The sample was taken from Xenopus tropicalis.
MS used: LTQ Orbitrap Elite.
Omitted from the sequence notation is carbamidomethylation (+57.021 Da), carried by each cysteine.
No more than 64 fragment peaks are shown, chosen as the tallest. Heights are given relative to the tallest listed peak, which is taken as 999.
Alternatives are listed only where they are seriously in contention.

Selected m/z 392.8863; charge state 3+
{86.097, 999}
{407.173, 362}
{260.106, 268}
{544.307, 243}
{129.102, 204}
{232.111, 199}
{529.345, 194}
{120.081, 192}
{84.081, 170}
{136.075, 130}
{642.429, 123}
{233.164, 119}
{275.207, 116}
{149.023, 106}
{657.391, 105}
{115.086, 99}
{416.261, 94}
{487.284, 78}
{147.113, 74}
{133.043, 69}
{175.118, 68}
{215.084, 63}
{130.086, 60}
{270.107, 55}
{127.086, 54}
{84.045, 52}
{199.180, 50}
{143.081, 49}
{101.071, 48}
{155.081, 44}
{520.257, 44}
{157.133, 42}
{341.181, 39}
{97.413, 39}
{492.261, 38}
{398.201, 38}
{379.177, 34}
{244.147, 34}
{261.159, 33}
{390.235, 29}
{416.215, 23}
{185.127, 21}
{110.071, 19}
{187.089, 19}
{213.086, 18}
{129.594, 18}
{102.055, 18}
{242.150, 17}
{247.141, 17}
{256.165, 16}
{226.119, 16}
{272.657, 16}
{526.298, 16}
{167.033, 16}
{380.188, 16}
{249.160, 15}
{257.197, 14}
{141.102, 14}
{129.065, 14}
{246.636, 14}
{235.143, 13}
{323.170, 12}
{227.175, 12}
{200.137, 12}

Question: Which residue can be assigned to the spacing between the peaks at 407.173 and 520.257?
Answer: The observed gap, 113.084, agrees with the residue mass of leucine or isoleucine (L/I), 113.084.

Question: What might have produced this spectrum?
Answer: CVFIIGPDKK, probability 0.99

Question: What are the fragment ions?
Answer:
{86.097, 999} immonium L/I
{407.173, 362} b(3)
{260.106, 268} b(2)
{544.307, 243} y(5)
{129.102, 204} y(1)-H2O
{232.111, 199} a(2)
{529.345, 194} ?
{120.081, 192} immonium F
{84.081, 170} immonium K-NH3
{136.075, 130} ?
{642.429, 123} ?
{233.164, 119} FI-CO internal
{275.207, 116} y(2)
{149.023, 106} ?
{657.391, 105} y(6)
{115.086, 99} ?
{416.261, 94} ?
{487.284, 78} y(4)
{147.113, 74} y(1)
{133.043, 69} a(1)
{175.118, 68} ?
{215.084, 63} ?
{130.086, 60} y(1)-NH3
{270.107, 55} GPD internal
{127.086, 54} GP-CO internal
{84.045, 52} ?
{199.180, 50} II-CO internal
{143.081, 49} ?
{101.071, 48} ?
{155.081, 44} GP internal
{520.257, 44} b(4)
{157.133, 42} ?
{341.181, 39} PDK internal
{97.413, 39} ?
{492.261, 38} a(4)
{398.201, 38} GPDK internal
{379.177, 34} a(3)
{244.147, 34} y(4)++
{261.159, 33} FI internal
{390.235, 29} y(3)
{416.215, 23} ?
{185.127, 21} ?
{110.071, 19} ?
{187.089, 19} ?
{213.086, 18} PD internal
{129.594, 18} y(2)-NH3++
{102.055, 18} ?
{242.150, 17} ?
{247.141, 17} VF internal
{256.165, 16} ?
{226.119, 16} ?
{272.657, 16} y(5)++
{526.298, 16} y(5)-H2O
{167.033, 16} ?
{380.188, 16} ?
{249.160, 15} ?
{257.197, 14} y(2)-H2O
{141.102, 14} ?
{129.065, 14} ?
{246.636, 14} ?
{235.143, 13} y(4)-H2O++
{323.170, 12} ?
{227.175, 12} II internal
{200.137, 12} ?

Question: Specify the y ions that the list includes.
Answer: y1, y2, y3, y4, y5 and y6.

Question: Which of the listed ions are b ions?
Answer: b2, b3 and b4.

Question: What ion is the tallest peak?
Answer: At m/z 86.097: immonium L/I, corresponding to the immonium ion of leucine or isoleucine.

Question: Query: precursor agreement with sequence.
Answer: Theoretical m/z 392.8864; mass error -0.2 ppm.